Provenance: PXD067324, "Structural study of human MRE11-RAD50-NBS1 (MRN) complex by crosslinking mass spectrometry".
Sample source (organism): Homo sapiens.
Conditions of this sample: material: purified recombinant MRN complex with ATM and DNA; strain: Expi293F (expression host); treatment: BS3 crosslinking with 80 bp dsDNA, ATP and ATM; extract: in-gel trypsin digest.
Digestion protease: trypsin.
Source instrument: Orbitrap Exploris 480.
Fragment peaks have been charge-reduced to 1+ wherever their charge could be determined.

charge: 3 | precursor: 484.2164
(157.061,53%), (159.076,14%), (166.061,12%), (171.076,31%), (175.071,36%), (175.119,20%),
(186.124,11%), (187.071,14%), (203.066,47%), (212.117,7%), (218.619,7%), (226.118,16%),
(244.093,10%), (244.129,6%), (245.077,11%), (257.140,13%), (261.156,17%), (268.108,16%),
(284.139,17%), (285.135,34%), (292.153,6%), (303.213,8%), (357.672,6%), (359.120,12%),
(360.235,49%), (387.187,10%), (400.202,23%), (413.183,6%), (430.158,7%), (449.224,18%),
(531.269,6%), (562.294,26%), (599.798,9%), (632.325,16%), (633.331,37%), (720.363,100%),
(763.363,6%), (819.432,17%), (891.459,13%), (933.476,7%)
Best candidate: SDADENVSASDK[Carbamidomethyl]R
Match probability: 75%
Observed mass: 1449.627 Da
Peak identities:
(157.061,53%) <n/a>, (159.076,14%) <int SA>, (166.061,12%) <n/a>, (171.076,31%) <n/a>, (175.071,36%) <a2>, (175.119,20%) <y1>,
(186.124,11%) <n/a>, (187.071,14%) <int DA>, (203.066,47%) <b2>, (212.117,7%) <n/a>, (218.619,7%) <n/a>, (226.118,16%) <n/a>,
(244.093,10%) <int EN>, (244.129,6%) <n/a>, (245.077,11%) <int DE>, (257.140,13%) <n/a>, (261.156,17%) <n/a>, (268.108,16%) <n/a>,
(284.139,17%) <n/a>, (285.135,34%) <n/a>, (292.153,6%) <n/a>, (303.213,8%) <n/a>, (357.672,6%) <n/a>, (359.120,12%) <int DEN>,
(360.235,49%) <y2>, (387.187,10%) <n/a>, (400.202,23%) <n/a>, (413.183,6%) <n/a>, (430.158,7%) <int ADEN>, (449.224,18%) <n/a>,
(531.269,6%) <n/a>, (562.294,26%) <y4>, (599.798,9%) <n/a>, (632.325,16%) <n/a>, (633.331,37%) <y5>, (720.363,100%) <y6>,
(763.363,6%) <n/a>, (819.432,17%) <y7>, (891.459,13%) <n/a>, (933.476,7%) <y8>